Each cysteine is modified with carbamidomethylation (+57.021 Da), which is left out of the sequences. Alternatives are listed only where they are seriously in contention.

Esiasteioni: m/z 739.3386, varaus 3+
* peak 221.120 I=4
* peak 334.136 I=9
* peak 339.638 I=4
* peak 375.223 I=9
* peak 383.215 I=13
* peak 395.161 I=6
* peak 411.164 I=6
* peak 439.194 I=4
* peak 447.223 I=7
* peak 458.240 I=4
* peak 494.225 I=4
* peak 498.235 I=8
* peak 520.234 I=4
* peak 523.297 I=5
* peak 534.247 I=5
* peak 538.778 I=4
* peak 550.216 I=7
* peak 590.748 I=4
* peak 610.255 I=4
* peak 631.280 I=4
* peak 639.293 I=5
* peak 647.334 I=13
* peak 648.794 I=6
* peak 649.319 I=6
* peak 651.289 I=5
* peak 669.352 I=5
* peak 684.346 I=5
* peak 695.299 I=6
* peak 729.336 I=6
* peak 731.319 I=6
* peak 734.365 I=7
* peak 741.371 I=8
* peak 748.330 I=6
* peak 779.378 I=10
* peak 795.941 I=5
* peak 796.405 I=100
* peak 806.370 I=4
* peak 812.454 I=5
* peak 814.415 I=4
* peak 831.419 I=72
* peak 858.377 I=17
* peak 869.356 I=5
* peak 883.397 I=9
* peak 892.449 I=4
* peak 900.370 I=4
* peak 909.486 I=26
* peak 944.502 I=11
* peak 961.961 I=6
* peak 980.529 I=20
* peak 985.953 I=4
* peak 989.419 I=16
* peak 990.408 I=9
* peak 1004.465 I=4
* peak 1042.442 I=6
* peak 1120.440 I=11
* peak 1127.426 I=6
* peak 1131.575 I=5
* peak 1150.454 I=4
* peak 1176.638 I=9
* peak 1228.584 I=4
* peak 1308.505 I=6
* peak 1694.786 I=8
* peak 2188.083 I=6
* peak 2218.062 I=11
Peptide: TFDSAHAQMCSAIGQLDHAR
ID confidence: secure, 99%
Alternative assignments: none
Error: +1.8 ppm | Explained intensity: 39% | Bond coverage: 10 of 19 | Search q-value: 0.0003 | Source protein: Protein PML (Pml, Q60953) | Residues: 257-276 | Taxon: Mus musculus | Measured neutral mass: 2214.994 Da
Interpreted peaks:
* peak 221.120 I=4 "none"
* peak 334.136 I=9 "none"
* peak 339.638 I=4 "none"
* peak 375.223 I=9 "none"
* peak 383.215 I=13 "y3"
* peak 395.161 I=6 "none"
* peak 411.164 I=6 "int DSAH"
* peak 439.194 I=4 "none"
* peak 447.223 I=7 "none"
* peak 458.240 I=4 "none"
* peak 494.225 I=4 "none"
* peak 498.235 I=8 "y4"
* peak 520.234 I=4 "none"
* peak 523.297 I=5 "none"
* peak 534.247 I=5 "none"
* peak 538.778 I=4 "none"
* peak 550.216 I=7 "none"
* peak 590.748 I=4 "none"
* peak 610.255 I=4 "none"
* peak 631.280 I=4 "none"
* peak 639.293 I=5 "none"
* peak 647.334 I=13 "none"
* peak 648.794 I=6 "none"
* peak 649.319 I=6 "none"
* peak 651.289 I=5 "none"
* peak 669.352 I=5 "none"
* peak 684.346 I=5 "none"
* peak 695.299 I=6 "none"
* peak 729.336 I=6 "none"
* peak 731.319 I=6 "none"
* peak 734.365 I=7 "none"
* peak 741.371 I=8 "none"
* peak 748.330 I=6 "none"
* peak 779.378 I=10 "y14^2"
* peak 795.941 I=5 "none"
* peak 796.405 I=100 "y7"
* peak 806.370 I=4 "none"
* peak 812.454 I=5 "none"
* peak 814.415 I=4 "none"
* peak 831.419 I=72 "none"
* peak 858.377 I=17 "b8"
* peak 869.356 I=5 "none"
* peak 883.397 I=9 "y16^2"
* peak 892.449 I=4 "y8-17"
* peak 900.370 I=4 "none"
* peak 909.486 I=26 "y8"
* peak 944.502 I=11 "none"
* peak 961.961 I=6 "none"
* peak 980.529 I=20 "y9"
* peak 985.953 I=4 "none"
* peak 989.419 I=16 "b9"
* peak 990.408 I=9 "none"
* peak 1004.465 I=4 "none"
* peak 1042.442 I=6 "none"
* peak 1120.440 I=11 "none"
* peak 1127.426 I=6 "none"
* peak 1131.575 I=5 "none"
* peak 1150.454 I=4 "none"
* peak 1176.638 I=9 "none"
* peak 1228.584 I=4 "none"
* peak 1308.505 I=6 "none"
* peak 1694.786 I=8 "y15"
* peak 2188.083 I=6 "none"
* peak 2218.062 I=11 "none"

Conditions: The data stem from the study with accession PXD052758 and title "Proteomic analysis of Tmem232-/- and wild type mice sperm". Sample: Mus musculus. Conditions of this sample: material: sperm from caudal epididymis; time: 8 weeks old; multiplexed genotypes: Tmem232 knockout and wild type. Digestion enzyme: trypsin. Acquired on timsTOF Pro. Note that fragments of known charge are reported as if singly charged.